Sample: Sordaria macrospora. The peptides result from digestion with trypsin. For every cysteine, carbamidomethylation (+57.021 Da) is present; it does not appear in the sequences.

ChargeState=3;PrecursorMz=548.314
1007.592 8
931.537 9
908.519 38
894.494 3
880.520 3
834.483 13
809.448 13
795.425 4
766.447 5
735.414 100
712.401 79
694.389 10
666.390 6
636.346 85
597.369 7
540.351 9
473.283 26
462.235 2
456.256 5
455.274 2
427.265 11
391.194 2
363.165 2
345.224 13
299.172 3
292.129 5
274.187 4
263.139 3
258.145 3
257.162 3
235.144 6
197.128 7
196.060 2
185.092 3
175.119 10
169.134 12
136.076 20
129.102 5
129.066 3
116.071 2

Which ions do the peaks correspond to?
129.066 AG internal, 136.076 immonium Y, 169.134 PV-CO internal, 175.119 y(1), 197.128 PV internal, 235.144 VY-CO internal, 257.162 b(3), 263.139 VY internal, 274.187 y(2), 292.129 YQ internal, 299.172 QAV internal, 345.224 y(3), 363.165 YQA internal, 391.194 VYQ internal, 427.265 b(5), 455.274 y(4)-H2O, 456.256 y(4)-NH3, 462.235 VYQA internal, 473.283 y(4), 540.351 b(6), 597.369 b(7), 636.346 y(5), 694.389 b(8)-H2O, 712.401 b(8), 735.414 y(6), 809.448 b(9), 834.483 y(7), 880.520 a(10), 908.519 b(10), 931.537 y(8), 1007.592 b(11)

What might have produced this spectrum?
{"KAGGLIGDPVVYQAVR": 0.99}

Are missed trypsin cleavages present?
Cleavage did not occur after K1; the total is 1.

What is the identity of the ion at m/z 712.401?
You are looking at b(8) at m/z 712.401, which corresponds to the first 8 residues (KAGGLIGD), charge 1+.